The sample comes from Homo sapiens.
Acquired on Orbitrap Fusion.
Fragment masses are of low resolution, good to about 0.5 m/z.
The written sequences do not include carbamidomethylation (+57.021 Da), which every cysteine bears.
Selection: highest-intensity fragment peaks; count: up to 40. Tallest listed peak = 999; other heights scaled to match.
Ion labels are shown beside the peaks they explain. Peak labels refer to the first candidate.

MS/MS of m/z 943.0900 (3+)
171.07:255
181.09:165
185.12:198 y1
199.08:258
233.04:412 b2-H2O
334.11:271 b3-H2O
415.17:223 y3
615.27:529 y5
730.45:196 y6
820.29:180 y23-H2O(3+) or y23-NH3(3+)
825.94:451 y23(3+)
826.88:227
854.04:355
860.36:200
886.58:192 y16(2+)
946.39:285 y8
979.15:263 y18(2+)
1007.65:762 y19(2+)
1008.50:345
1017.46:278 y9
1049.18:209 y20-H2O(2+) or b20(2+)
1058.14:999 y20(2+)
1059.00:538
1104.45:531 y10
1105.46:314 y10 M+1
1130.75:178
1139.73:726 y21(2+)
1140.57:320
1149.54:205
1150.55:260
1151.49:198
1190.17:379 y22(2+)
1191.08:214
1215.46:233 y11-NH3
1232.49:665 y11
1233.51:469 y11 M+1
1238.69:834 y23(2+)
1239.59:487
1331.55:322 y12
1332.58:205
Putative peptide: YSTPTYTGGQSESHVQSASEDTVTER[+10.0083]
Confidence: 99%
Modified residues: a heavy SILAC label on R26 | Elemental formula: C110[13C]6H177N29[15N]4O49 | Calculated monoisotopic mass: 2826.2456 Da | Explained intensity: 69% | Species: Homo sapiens | Precursor neutral mass: 2826.248 Da | Order not fixed by the main ion series: Y1-T3, G9-Q10, S11-H14, S19-E20, T22-V23, T24-E25